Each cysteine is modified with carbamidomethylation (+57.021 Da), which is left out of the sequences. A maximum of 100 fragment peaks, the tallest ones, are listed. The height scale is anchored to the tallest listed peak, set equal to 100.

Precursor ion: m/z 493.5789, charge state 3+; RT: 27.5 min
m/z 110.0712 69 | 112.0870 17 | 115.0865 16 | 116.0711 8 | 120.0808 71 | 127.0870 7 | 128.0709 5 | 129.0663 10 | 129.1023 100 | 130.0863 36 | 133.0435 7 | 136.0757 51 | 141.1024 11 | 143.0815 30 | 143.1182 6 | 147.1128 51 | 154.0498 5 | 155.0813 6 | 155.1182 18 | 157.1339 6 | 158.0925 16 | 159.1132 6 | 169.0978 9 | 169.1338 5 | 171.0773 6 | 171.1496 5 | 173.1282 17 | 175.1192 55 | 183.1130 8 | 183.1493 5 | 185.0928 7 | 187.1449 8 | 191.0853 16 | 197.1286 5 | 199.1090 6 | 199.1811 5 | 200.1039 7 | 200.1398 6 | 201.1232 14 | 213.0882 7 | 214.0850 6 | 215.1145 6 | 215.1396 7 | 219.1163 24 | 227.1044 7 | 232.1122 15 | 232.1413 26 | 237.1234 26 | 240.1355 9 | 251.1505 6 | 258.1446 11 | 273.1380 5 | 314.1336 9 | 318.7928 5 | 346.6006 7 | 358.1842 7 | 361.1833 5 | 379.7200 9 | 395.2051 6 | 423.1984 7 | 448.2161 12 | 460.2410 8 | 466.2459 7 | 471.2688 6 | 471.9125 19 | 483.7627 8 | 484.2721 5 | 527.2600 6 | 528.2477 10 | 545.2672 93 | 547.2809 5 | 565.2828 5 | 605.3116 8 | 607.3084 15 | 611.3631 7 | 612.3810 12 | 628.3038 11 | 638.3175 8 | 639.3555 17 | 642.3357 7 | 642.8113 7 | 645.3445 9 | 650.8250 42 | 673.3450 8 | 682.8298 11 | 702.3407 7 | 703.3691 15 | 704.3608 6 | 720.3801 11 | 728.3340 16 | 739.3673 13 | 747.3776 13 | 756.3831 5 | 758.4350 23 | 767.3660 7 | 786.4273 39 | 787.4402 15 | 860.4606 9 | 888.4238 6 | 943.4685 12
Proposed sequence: LSNRPAFM(+15.99)PSEGR with an M+1 precursor
Probability correct: 90%
Intensity explained: 39%
Precursor neutral mass: 1477.715 Da (M+1 peak)
Fragment assignments:
545.27,y5
120.08,imm. F
175.12,y1
650.83,y12-CH4SO^2+
786.43,b7
232.14,y2
758.44,a7
471.91,precursor-CH4SO^3+
639.36,b6
173.13,a2
112.09,imm. R-NH3
158.09,y1-NH3
201.12,b2
739.37,precursor^2+
943.47,y9-CH4SO
448.22,y4
682.83,y12^2+
628.30,y6-CH4SO
528.25,y5-NH3
314.13,int PSE
183.11,b2-H2O
358.18,int SNR
611.36,a6
527.26,y5-H2O
215.11,y2-NH3
471.27,b4
361.18,y3
273.14,y5^2+

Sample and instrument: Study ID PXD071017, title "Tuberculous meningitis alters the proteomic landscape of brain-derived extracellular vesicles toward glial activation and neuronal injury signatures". organism=Oryctolagus cuniculus. Brain tissue EVs isolated by differential centrifugation and size exclusion chromatography; SDS solubilization, trypsin/LysC digestion, C18 desalting; nanoLC-MS/MS on Orbitrap Exploris 240, 110 min gradient, label-free. Sample details: material: brain-derived extracellular vesicles. Protein digestion was performed with trypsin. The measurements were made on Orbitrap Exploris 240.